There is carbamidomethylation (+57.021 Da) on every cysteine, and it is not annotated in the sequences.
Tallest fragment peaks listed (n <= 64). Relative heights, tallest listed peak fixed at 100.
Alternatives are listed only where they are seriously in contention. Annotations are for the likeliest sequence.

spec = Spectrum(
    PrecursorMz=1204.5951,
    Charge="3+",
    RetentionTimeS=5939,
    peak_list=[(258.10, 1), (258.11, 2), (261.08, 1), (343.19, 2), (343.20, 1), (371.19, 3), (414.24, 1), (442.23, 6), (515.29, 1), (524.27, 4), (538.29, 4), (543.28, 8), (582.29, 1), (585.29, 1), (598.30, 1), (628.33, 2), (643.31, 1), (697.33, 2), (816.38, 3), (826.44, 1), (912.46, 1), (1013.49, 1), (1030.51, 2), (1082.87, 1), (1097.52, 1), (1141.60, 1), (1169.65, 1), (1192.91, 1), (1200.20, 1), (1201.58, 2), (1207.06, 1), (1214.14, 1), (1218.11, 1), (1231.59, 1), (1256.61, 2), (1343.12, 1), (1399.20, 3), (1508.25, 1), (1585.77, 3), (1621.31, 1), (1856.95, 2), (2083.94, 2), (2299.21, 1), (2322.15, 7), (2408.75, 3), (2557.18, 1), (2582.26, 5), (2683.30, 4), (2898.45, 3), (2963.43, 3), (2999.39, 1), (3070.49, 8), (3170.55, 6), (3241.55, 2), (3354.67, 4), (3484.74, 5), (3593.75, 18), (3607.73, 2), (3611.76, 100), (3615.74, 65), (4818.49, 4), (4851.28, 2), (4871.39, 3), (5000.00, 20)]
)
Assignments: 3611.76 (p), 543.28 (b(6)), 2322.15 (y(19)), 3170.55 (y(27)), 442.23 (b(5)), 2582.26 (y(21)), 3354.67 (y(29)), 2683.30 (y(22)), 538.29 (y(4)), 816.38 (b(9)), 1585.77 (y(27)(2+)), 371.19 (b(4)), 3241.55 (y(28)), 258.11 (b(3)), 1030.51 (b(11)), 343.20 (a(4)), 414.24 (a(5)), 582.29 (b(7)-18), 1343.12 (b(25)(2+)), 1218.11 (y(20)(2+)), 1169.65 (y(9)), 1621.31 (y(28)(2+))
Putative IDs:
1) GAEIATGDTLTFLDAHIECSPGWLEYLLYEVK [90%]
Mods: only the fixed ones
Formula: C165H247N37O52S
Precursor mass error: +2.6 ppm
Share of listed intensity explained: 48%
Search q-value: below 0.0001
Residues the ladder does not order: G1-E3, G7-T9, D14-W23, L24-E25, Y26-L28, Y29-K32

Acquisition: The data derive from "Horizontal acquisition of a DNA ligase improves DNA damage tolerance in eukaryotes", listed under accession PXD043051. Biological source: Adineta vaga. The sample: material: whole animal soluble protein extract. Enzymatic digestion was performed using trypsin. The mass spectrometer used for acquisition was timsTOF Pro.